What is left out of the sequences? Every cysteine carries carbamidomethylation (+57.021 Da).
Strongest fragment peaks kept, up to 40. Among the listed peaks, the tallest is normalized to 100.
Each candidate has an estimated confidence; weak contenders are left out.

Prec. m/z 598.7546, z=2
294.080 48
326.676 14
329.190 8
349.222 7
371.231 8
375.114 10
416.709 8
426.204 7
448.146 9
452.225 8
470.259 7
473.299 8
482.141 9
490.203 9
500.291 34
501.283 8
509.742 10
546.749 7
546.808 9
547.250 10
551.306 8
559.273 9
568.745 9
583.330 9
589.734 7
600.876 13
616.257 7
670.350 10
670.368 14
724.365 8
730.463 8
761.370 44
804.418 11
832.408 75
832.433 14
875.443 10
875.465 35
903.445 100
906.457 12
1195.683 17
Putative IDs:
- RTEITCAACD	0.70
Ion assignments: b8 (903.445), b7 (832.408), y2 (294.080), b6 (761.370), b4 (500.291), a7 (804.418), b5-H2O (583.330), b7^2 (416.709), b8^2 (452.225)

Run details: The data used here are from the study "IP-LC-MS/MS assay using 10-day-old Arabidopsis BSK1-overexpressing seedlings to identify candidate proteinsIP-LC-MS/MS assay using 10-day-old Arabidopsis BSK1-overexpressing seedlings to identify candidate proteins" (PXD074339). This one is from Arabidopsis thaliana. Recorded for this sample: material: seedlings; time: 10 days; extract: anti-GFP immunoprecipitation. Digestion enzyme: trypsin. Acquisition details: instrument timsTOF Pro, fragmentation CID.